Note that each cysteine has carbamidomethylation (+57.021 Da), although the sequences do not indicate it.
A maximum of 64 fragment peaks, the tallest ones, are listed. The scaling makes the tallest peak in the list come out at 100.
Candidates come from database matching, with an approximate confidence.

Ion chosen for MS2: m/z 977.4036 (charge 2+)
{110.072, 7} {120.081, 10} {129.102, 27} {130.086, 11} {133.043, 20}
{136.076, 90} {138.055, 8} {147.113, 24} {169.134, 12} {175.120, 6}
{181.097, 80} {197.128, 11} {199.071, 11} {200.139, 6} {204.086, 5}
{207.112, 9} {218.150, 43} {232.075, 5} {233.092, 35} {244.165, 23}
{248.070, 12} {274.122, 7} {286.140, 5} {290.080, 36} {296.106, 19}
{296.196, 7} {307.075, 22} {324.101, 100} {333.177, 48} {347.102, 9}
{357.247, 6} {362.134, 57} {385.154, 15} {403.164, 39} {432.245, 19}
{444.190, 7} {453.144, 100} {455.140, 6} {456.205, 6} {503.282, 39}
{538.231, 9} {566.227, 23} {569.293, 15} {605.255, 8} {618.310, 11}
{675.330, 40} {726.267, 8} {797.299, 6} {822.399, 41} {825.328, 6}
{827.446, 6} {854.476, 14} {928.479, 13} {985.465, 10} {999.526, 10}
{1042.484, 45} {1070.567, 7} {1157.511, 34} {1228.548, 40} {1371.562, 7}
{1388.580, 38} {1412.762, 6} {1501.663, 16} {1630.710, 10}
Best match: YCELCADGYFGDAVDAK
How sure: very strong, 99%
Precursor error: +0.3 ppm
Intensity explained: 70%
Precursor neutral mass: 1952.793 Da
Order not shown by the fragments: Y1-C2
Peak assignments:
immonium F	120.08
y1-H2O	129.10
y1-NH3	130.09
immonium C(cam)	133.04
immonium Y	136.08
y1	147.11
y2-H2O	200.14
y2	218.15
int. CA	232.08
int. LC	274.12
int. DAV	286.14
int. CE	290.08
a2	296.11
b2	324.10
y3	333.18
int. CAD	347.10
int. CEL-H2O	385.15
int. CEL	403.16
y4	432.25
b3	453.14
y5	503.28
a4	538.23
b4	566.23
y6	618.31
y7	675.33
b6	797.30
y8	822.40
y9	985.47
y10	1042.48
y11	1157.51
y12	1228.55
y13-NH3	1371.56
y13	1388.58
y14	1501.66
y15	1630.71

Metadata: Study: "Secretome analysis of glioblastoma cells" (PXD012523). Derived from Homo sapiens. Sample details: strain: LN308 glioblastoma cell line; material: conditioned medium (secretome); medium: serum-free DMEM; extract: ethanol-precipitated proteins, tryptic digest. Digestion enzyme: trypsin. Acquired on Q Exactive with HCD.